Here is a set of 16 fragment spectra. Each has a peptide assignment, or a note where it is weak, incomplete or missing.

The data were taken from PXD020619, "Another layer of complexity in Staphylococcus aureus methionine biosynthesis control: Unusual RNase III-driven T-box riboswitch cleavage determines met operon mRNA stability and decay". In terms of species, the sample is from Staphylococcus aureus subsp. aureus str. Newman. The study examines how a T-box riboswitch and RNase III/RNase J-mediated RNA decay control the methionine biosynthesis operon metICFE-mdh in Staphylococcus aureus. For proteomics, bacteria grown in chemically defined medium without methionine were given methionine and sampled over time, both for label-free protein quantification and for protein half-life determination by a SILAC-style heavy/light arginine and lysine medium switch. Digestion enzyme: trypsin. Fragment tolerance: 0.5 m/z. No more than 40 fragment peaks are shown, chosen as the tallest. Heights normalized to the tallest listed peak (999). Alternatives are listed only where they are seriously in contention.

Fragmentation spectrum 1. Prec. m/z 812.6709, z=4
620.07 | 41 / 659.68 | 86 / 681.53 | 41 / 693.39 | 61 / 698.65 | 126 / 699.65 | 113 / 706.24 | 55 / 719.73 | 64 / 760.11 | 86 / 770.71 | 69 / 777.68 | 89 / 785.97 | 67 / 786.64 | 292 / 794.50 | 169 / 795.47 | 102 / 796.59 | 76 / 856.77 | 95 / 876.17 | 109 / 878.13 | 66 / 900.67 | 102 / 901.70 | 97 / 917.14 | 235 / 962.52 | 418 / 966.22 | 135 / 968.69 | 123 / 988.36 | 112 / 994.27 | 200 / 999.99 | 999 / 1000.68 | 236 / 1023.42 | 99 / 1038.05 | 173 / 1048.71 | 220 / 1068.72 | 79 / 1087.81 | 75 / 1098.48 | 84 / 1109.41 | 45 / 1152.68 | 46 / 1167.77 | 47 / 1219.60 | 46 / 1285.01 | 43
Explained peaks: 1068.72 is y9 | 659.68 is y11 2+ +LK[Label:13C(6)15N(2)] | 1048.71 is y17 2+ | 1098.48 is y18 2+ +V | 1285.01 is y21 2+ +MNQ | 900.67 is y22 3+ +M | 962.52 is y24 3+ +GQ | 999.99 is y25 3+ +L | 1152.68 is b10 | 966.22 is b16 2+
Peptide: HLLGQMMNQVHQQQQELK[Label:13C(6)15N(2)]ELQNQLTSK[Label:13C(6)15N(2)]
Confidence: 99%
Competing matches: -
Mods: a heavy SILAC label on K18 and a heavy SILAC label on K27; Share of listed intensity explained: 41%; From protein: Uncharacterized protein SAV0385 (SAV0385, P60854); Stretches of unproven order: H1-L2, G4-Q5, M7-Q9, H11-E16, L17-K18, E19-K27

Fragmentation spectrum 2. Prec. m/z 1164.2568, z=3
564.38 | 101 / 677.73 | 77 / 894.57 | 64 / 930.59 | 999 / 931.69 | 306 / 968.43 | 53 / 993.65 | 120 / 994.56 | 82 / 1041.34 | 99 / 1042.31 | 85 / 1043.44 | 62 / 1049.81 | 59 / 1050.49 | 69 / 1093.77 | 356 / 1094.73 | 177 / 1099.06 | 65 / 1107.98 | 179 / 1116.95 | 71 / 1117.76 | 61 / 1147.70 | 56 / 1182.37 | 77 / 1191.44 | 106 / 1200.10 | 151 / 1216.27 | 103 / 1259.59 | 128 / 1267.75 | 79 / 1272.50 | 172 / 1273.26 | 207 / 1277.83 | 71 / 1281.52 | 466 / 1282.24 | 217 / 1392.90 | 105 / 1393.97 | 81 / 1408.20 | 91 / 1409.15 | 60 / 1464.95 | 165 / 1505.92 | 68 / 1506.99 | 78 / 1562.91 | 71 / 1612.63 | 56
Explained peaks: 564.38 is y5 | 677.73 is y6 +L | 930.59 is y9 +PGV | 1093.77 is y10 +Y | 1277.83 is y12 +LA | 1392.90 is y13 +D | 1505.92 is y14 +I | 1116.95 is y21 2+ | 1259.59 is b12 | 993.65 is b19 2+ | 1281.52 is b24 2+ | 1147.70 is y11-NH3 | 1041.34 is b20-H2O 2+ or b10-H2O | 1107.98 is b21 2+ or y21-H2O 2+ | 1272.50 is b24-H2O 2+ or b24-NH3 2+ | 931.69 is y9 iso1 | 1094.73 is y10 iso1 | 1393.97 is y13 iso1
Peptide: MFSPSPAHFGAEPNSNTNVIDLAYPGVLPVVNK[Label:13C(6)15N(2)]
Confidence: 90%
Competing matches: -
Mods: a heavy SILAC label on K33; Share of listed intensity explained: 64%; From protein: Aspartyl/glutamyl-tRNA(Asn/Gln) amidotransferase subunit B (gatB, A6QIC7); Stretches of unproven order: M1-E12, P13-V19, L22-A23, P25-V27, P29-K33

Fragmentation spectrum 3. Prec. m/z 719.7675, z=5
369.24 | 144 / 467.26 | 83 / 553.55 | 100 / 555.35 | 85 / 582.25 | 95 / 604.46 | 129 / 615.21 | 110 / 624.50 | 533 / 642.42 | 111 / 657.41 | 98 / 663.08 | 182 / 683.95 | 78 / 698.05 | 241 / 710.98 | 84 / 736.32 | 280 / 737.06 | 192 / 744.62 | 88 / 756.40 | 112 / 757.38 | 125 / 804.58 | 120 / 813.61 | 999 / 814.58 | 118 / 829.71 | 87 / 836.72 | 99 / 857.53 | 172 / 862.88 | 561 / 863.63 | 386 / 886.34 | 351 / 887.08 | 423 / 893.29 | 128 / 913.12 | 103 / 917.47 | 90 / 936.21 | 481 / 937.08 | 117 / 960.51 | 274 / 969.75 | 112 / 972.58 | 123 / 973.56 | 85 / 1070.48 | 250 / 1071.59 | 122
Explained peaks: 604.46 is y5 | 756.40 is y12 2+ | 813.61 is y13 2+ +N | 862.88 is y14 2+ +V | 969.75 is y16 2+ +NV | 663.08 is b11 2+ | 736.32 is b12 2+ +F | 829.71 is b13 2+ +W | 886.34 is b14 2+ +N | 936.21 is b15 2+ +V | 624.50 is b15 3+ | 917.47 is b22 3+ | 960.51 is y16-H2O 2+ or b23 3+
Peptide: YQNK[Label:13C(6)15N(2)]R[Label:13C(6)15N(4)]PDYIGAFWNVVNWEK[Label:13C(6)15N(2)]VDELYNATK[Label:13C(6)15N(2)]
Confidence: 90%
Competing matches: -
Mods: a heavy SILAC label on K4, a heavy SILAC label on R5, a heavy SILAC label on K20 and a heavy SILAC label on K29; Share of listed intensity explained: 52%; From protein: Superoxide dismutase [Mn/Fe] 1 (sodA, P0A0J1); Stretches of unproven order: Y1-A11, W18-D22, E23-L24, Y25-K29

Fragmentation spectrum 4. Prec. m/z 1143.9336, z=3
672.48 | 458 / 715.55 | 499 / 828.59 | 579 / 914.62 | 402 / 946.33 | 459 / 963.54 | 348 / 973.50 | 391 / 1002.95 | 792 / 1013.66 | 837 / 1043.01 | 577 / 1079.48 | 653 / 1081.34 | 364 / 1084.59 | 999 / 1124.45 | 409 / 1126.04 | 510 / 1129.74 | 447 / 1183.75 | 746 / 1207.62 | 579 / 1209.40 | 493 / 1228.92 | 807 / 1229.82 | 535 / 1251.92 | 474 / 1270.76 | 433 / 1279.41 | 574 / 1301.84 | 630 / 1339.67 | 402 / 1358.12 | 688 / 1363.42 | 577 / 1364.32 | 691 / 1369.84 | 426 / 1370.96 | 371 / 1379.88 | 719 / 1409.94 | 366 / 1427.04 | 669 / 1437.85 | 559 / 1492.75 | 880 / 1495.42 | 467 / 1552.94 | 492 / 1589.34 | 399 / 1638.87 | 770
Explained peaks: 715.55 is y6 | 828.59 is y7 +L | 1013.66 is y9 +NA | 1084.59 is y10 +A | 1183.75 is y11 +V | 1270.76 is y12 +S | 1369.84 is y13 +V | 1427.04 is y14 +G | 1207.62 is b11 | 672.48 is b12 2+ +K[Label:13C(6)15N(2)] | 946.33 is b17 2+ | 1002.95 is b18 2+ +I | 1124.45 is b21 2+ +GVS | 1209.40 is b23 2+ +VA | 1301.84 is b25 2+ +NA | 1370.96 is y13 iso1
Peptide: DK[Label:13C(6)15N(2)]IEGSLEEVVK[Label:13C(6)15N(2)]DADVFIGVSVANALSQDMVK[Label:13C(6)15N(2)]
Confidence: 90%
Competing matches: -
Mods: a heavy SILAC label on K2, a heavy SILAC label on K12 and a heavy SILAC label on K32; Share of listed intensity explained: 42%; From protein: NADP-dependent malic enzyme, malate dehydrogenase (maeB, A0A0H3K8Z1); Stretches of unproven order: D1-V11, D13-F17, N24-A25, S27-K32

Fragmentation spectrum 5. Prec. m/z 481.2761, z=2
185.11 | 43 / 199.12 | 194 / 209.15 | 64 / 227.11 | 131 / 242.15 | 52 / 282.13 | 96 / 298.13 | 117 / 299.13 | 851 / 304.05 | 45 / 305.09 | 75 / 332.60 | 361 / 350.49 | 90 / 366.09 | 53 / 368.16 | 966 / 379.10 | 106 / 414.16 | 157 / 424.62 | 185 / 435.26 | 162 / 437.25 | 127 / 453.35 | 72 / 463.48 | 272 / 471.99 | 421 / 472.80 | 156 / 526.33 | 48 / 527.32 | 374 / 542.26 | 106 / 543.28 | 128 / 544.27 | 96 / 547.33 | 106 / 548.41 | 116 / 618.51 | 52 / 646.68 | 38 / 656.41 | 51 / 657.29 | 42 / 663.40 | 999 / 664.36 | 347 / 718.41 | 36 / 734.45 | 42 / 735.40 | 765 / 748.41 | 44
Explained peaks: 185.11 is y1 +R[Label:13C(6)15N(4)] | 299.13 is y2 +N | 414.16 is y3 +D | 527.32 is y4 +L | 664.36 is y5 +H | 735.40 is y6 +A | 368.16 is y6 2+ | 227.11 is b2 +LI | 298.13 is b3 +A | 435.26 is b4 +H | 548.41 is b5 +L | 663.40 is b6 +D | 282.13 is y2-NH3 | 718.41 is y6-NH3 | 209.15 is b2-H2O | 199.12 is a2 | 471.99 is p-H2O 2+
Peptide: LIAHLDNR[Label:13C(6)15N(4)]
Confidence: 99%
Competing matches: -
Mods: a heavy SILAC label on R8; Share of listed intensity explained: 71%; Stretches of unproven order: none

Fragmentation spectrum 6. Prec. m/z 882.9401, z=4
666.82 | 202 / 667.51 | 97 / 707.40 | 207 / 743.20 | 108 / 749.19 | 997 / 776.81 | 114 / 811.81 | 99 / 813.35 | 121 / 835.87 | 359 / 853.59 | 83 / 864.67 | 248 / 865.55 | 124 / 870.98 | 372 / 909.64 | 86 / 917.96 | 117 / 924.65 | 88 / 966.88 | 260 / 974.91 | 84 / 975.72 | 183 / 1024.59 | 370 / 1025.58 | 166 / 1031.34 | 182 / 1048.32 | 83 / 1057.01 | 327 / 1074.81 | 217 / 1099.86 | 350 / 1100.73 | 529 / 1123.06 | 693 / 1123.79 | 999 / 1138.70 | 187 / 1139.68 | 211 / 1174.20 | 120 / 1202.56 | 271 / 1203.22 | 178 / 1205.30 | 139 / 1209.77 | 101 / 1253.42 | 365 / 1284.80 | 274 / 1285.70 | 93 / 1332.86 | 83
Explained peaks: 1332.86 is y12 | 666.82 is y12 2+ | 1031.34 is y20 2+ | 1074.81 is y21 2+ +S | 1123.06 is y22 2+ +P | 749.19 is y22 3+ | 1253.42 is y24 2+ +PY | 835.87 is y24 3+ | 1024.59 is b8 | 1284.80 is b10 +PY | 1138.70 is b21-H2O 2+ | 1203.22 is b22-H2O 2+ | 1025.58 is b8 iso1 | 1285.70 is b10 iso1
Peptide: K[Label:13C(6)15N(2)]FYALDMFPYPSGAGLHVGHPEGYTATDIISR[Label:13C(6)15N(4)]
Confidence: 60%
Competing matches: -

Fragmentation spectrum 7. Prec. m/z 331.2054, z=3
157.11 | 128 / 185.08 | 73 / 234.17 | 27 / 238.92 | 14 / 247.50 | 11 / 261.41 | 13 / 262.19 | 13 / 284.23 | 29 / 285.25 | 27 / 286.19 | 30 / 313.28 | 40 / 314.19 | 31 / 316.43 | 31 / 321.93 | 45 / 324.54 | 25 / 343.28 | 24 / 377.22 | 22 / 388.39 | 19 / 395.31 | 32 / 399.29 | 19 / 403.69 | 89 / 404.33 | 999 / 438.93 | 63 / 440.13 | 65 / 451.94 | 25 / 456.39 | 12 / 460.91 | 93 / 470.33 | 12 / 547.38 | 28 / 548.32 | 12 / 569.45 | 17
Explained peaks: 185.08 is y1 +R[Label:13C(6)15N(4)] | 470.33 is y4 +AIT | 404.33 is b8 2+
Peptide: K[Label:13C(6)15N(2)]GVQTAITR[Label:13C(6)15N(4)]
Confidence: 85%
Competing matches: -
Mods: a heavy SILAC label on K1 and a heavy SILAC label on R9; Share of listed intensity explained: 52%; From protein: Ribonuclease HII (rnhB, A0AB74Q0E8); Stretches of unproven order: K1-T5, A6-T8

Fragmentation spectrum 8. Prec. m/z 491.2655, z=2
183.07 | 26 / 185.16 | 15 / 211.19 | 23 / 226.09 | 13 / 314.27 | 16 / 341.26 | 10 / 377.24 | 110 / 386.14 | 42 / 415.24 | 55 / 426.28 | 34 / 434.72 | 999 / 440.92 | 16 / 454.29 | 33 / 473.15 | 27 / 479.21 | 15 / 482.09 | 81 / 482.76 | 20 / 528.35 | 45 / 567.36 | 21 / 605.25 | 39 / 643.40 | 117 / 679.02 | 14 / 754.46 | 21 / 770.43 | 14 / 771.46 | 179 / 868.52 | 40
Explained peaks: 185.16 is y1 +R[Label:13C(6)15N(4)] | 314.27 is y2 +E | 415.24 is y3 +T | 528.35 is y4 +I | 643.40 is y5 +D | 771.46 is y6 +Q | 386.14 is y6 2+ | 868.52 is y7 +P | 434.72 is y7 2+ | 211.19 is b2 +LP | 454.29 is b4 +QD | 567.36 is b5 +I | 754.46 is y6-NH3 | 377.24 is y6-H2O 2+ | 183.07 is a2 | 482.09 is p-H2O 2+
Peptide: LPQDITER[Label:13C(6)15N(4)]
Confidence: 99%
Competing matches: -
Mods: a heavy SILAC label on R8; Share of listed intensity explained: 90%; From protein: Uracil phosphoribosyltransferase (upp, A6QIV6); Stretches of unproven order: none

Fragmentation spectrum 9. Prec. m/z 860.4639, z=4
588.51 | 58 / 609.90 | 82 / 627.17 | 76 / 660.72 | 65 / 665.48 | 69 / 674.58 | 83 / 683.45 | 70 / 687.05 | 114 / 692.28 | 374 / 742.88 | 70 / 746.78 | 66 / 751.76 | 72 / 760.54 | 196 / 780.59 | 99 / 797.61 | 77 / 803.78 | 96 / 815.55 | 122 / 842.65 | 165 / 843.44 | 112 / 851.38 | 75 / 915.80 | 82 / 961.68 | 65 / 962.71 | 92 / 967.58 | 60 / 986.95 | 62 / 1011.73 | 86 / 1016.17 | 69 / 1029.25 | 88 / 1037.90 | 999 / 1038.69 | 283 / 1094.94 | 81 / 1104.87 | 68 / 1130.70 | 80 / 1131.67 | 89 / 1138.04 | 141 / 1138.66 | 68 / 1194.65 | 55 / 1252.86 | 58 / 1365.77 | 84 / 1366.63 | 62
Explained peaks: 687.05 is y12 2+ | 815.55 is y15 2+ +AGE | 1037.90 is y19 2+ | 692.28 is y19 3+ | 1138.04 is y21 2+ +SL | 1252.86 is b12 | 1365.77 is b13 +L | 683.45 is b13 2+ | 915.80 is y17 2+ or y25 3+ | 1366.63 is b13 iso1
Peptide: K[Label:13C(6)15N(2)]DLSGVSQTQISLPFISAGENGPLHLEVNLTR[Label:13C(6)15N(4)]
Confidence: 90%
Competing matches: -
Mods: a heavy SILAC label on K1 and a heavy SILAC label on R32; Share of listed intensity explained: 44%; From protein: Chaperone protein DnaK (dnaK, A6QHC3); Stretches of unproven order: K1-I11, P14-S17, A18-E20, N21-R32

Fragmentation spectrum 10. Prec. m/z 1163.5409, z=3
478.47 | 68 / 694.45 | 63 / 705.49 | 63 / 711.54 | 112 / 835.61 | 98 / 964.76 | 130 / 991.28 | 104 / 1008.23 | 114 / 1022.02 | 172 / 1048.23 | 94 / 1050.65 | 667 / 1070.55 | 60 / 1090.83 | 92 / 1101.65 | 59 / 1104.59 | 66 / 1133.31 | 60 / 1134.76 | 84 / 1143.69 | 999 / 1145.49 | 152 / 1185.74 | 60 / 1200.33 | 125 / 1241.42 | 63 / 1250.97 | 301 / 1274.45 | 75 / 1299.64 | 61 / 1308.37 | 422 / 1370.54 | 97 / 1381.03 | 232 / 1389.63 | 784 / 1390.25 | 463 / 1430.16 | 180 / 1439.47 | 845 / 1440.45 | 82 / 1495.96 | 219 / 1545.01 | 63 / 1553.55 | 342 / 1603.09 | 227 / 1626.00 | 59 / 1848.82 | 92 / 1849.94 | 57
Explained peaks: 964.76 is y18 2+ | 1022.02 is y19 2+ +D | 1050.65 is y20 2+ +G | 1143.69 is y21 2+ +W | 1200.33 is y22 2+ +I | 1250.97 is y23 2+ +T | 1308.37 is y24 2+ +D | 1439.47 is y26 2+ +VY | 1553.55 is y28 2+ +DI | 1603.09 is y29 2+ +V | 711.54 is b7 | 1090.83 is b10 +YDT | 1134.76 is y21-H2O 2+ | 1381.03 is y25-H2O 2+ | 694.45 is b7-NH3 | 1185.74 is b11-H2O | 1389.63 is y25 2+ or b12 | 1495.96 is y14 or y27 2+
Peptide: ANVVDIVYDTIWGDSEDTVQTEHVGEDTASSK[Label:13C(6)15N(2)]
Confidence: 90%
Competing matches: -
Mods: a heavy SILAC label on K32; Share of listed intensity explained: 72%; From protein: Quaternary amine transport ATP-binding protein (opuCA, A0A0H3KAE1); Stretches of unproven order: A1-V3, D5-I6, S15-K32

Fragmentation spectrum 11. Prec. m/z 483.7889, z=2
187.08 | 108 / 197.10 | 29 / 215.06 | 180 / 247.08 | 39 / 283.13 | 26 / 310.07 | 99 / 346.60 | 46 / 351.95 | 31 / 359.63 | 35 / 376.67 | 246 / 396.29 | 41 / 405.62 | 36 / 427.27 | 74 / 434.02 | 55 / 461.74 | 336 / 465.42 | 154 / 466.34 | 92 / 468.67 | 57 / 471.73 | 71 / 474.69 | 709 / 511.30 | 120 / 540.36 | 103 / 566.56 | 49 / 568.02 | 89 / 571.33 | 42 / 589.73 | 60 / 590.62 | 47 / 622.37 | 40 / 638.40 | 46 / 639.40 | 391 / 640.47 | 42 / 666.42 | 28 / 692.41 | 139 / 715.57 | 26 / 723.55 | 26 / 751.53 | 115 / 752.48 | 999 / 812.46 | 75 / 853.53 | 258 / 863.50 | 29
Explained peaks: 283.13 is y2 +QK[Label:13C(6)15N(2)] | 396.29 is y3 +I | 511.30 is y4 +D | 639.40 is y5 +Q | 752.48 is y6 +I | 376.67 is y6 2+ | 853.53 is y7 +T | 427.27 is y7 2+ | 215.06 is b2 +IT | 571.33 is b5 +IQD | 812.46 is b7 +IQ | 622.37 is y5-NH3 | 197.10 is b2-H2O | 666.42 is b6-H2O | 187.08 is a2 | 474.69 is p-H2O 2+ | 640.47 is y5 iso1
Peptide: ITIQDIQK[Label:13C(6)15N(2)]
Confidence: 99%
Competing matches: -
Mods: a heavy SILAC label on K8; Share of listed intensity explained: 66%; From protein: Chromosomal replication initiator protein DnaA (dnaA, A6QD41); Stretches of unproven order: none

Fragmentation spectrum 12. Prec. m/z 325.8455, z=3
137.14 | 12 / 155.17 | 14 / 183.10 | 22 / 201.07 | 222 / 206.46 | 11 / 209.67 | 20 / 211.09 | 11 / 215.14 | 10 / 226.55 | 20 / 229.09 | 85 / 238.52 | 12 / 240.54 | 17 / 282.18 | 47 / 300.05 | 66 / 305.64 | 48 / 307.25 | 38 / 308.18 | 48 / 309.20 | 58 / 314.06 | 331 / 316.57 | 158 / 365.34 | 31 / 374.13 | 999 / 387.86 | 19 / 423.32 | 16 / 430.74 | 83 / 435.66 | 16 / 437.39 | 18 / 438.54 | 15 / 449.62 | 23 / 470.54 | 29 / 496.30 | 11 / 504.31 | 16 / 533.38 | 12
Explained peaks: 282.18 is y2 +PR[Label:13C(6)15N(4)] | 209.67 is y3 2+ +K[Label:13C(6)15N(2)] | 316.57 is y5 2+ +VD | 374.13 is y6 2+ +D | 430.74 is y7 2+ +L | 229.09 is b2 +DL | 365.34 is y6-H2O 2+ | 201.07 is a2
Peptide: DLDVDK[Label:13C(6)15N(2)]PR[Label:13C(6)15N(4)]
Confidence: 99%
Competing matches: -
Mods: a heavy SILAC label on K6 and a heavy SILAC label on R8; Share of listed intensity explained: 65%; From protein: Glutamine--fructose-6-phosphate aminotransferase [isomerizing] (glmS, P64227); Stretches of unproven order: V4-D5, P7-R8

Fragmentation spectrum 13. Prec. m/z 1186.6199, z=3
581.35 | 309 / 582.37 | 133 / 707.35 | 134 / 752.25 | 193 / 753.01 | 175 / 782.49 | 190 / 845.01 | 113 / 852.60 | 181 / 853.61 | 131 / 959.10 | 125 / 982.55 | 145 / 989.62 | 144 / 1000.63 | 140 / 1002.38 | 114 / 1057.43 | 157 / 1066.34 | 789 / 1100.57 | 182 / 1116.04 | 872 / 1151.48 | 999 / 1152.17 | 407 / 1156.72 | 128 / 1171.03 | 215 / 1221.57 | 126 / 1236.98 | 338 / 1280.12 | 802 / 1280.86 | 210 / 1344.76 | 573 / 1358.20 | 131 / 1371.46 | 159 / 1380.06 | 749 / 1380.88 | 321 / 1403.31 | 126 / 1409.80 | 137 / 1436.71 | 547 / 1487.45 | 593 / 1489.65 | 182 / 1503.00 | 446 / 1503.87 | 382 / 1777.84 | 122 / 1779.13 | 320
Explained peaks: 581.35 is y5 | 852.60 is y8 +ASI | 989.62 is y9 +H | 1221.57 is y11 +MT | 1503.00 is y14 +PAL | 752.25 is y14 2+ | 845.01 is y16 2+ +SV | 1066.34 is y20 2+ | 1116.04 is y21 2+ +V | 1151.48 is y22 2+ +A | 1280.12 is y25 2+ +SLG | 1380.06 is y27 2+ +AE | 1436.71 is y28 2+ +L | 1100.57 is y31 3+ +YYT | 1000.63 is b9 | 1489.65 is b29 2+ | 1057.43 is y20-H2O 2+ | 782.49 is b7-H2O | 982.55 is b9-H2O | 1409.80 is b14-H2O | 582.37 is y5 iso1 | 1503.87 is y14 iso1
Peptide: ATSYYTLAESLGAVESLISVPALMTHASIPADIR[Label:13C(6)15N(4)]
Confidence: 90%
Competing matches: -
Mods: a heavy SILAC label on R34; Share of listed intensity explained: 65%; From protein: Cystathionine gamma-synthase (metB, A0A0H3K724); Stretches of unproven order: A1-S3, Y4-T6, A8-E9, S10-G12, E15-I18, S19-V20, P21-L23, M24-T25, A27-I29, P30-R34

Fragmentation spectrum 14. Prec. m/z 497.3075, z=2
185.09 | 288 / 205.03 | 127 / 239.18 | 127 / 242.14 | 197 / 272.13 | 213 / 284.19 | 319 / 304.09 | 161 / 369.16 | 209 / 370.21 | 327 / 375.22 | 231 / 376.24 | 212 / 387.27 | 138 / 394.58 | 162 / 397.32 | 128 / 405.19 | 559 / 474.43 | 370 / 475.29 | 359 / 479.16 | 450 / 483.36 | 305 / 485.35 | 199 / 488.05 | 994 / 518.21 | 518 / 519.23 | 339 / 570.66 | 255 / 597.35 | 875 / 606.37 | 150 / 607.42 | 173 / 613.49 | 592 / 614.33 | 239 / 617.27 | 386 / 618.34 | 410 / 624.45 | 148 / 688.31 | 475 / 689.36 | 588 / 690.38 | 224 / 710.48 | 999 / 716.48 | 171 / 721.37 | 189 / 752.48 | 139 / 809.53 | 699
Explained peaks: 242.14 is y2 +GR[Label:13C(6)15N(4)] | 370.21 is y3 +Q | 483.36 is y4 +L | 597.35 is y5 +N | 710.48 is y6 +I | 809.53 is y7 +V | 405.19 is y7 2+ | 284.19 is b3 +LAV | 397.32 is b4 +I | 624.45 is b6 +NL | 752.48 is b7 +Q | 606.37 is b6-H2O | 607.42 is b6-NH3 | 185.09 is y1 or b2 | 488.05 is p-H2O 2+
Peptide: LAVINLQGR[Label:13C(6)15N(4)]
Confidence: 99%
Competing matches: -
Mods: a heavy SILAC label on R9; Share of listed intensity explained: 46%; From protein: Uncharacterized protein (NWMN_1197, A0A0H3K7U2); Stretches of unproven order: L1-A2, G8-R9

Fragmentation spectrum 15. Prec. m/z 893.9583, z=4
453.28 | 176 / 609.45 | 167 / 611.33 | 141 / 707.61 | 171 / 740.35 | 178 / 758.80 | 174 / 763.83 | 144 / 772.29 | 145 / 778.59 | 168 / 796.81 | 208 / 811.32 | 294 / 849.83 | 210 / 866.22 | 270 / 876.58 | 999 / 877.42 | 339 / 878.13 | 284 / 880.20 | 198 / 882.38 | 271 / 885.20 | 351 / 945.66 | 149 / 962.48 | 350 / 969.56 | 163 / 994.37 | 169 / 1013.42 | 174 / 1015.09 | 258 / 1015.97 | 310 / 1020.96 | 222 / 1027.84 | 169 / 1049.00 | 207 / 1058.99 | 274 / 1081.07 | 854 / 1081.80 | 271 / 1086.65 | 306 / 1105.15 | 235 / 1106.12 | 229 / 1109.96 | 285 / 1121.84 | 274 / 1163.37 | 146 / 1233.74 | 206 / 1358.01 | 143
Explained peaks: 1105.15 is y9 | 994.37 is y15 2+ | 758.80 is y18 3+ +SQA | 811.32 is y20 3+ +TG | 880.20 is b9 | 1013.42 is b19 2+ | 1020.96 is y16-H2O 2+
Peptide: AVVLTLAVLFLTGSQARHFWQQDDPQSSWDR isolated at M+1
Confidence: 65%
Competing matches: -

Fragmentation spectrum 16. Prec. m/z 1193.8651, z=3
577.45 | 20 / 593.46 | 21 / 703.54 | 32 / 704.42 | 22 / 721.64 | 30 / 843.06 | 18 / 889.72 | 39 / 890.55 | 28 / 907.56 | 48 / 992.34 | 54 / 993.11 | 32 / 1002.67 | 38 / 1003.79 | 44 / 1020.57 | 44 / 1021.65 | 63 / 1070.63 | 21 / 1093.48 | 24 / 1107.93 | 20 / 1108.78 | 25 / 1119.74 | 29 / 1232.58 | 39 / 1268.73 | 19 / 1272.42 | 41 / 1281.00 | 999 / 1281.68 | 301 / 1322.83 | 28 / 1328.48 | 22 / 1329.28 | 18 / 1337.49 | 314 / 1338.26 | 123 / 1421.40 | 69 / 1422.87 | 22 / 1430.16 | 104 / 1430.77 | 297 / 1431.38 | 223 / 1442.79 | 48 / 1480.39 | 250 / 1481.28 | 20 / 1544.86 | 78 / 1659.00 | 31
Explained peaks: 1021.65 is y8 | 1108.78 is y9 +S | 1268.73 is y10 +C[Carbamidomethyl] | 1442.79 is y12 +SS | 1281.00 is y21 2+ | 1430.16 is y23 2+ +WL | 721.64 is b6 | 1020.57 is b8 +WL | 1421.40 is y23-H2O 2+ | 703.54 is b6-H2O | 1002.67 is b8-H2O | 1337.49 is y22 2+ or b22 2+
Peptide: TYDLEVWLPSYNDYK[Label:13C(6)15N(2)]EISSC[Carbamidomethyl]SNC[Carbamidomethyl]TDFQAR[Label:13C(6)15N(4)]
Confidence: 45%
Competing matches: TYDIEVWLPSYNDYK[Label:13C(6)15N(2)]EISSC[Carbamidomethyl]SNC[Carbamidomethyl]TDFQAR[Label:13C(6)15N(4)] (confidence 45%)
The sequence fits with Ile and with Leu.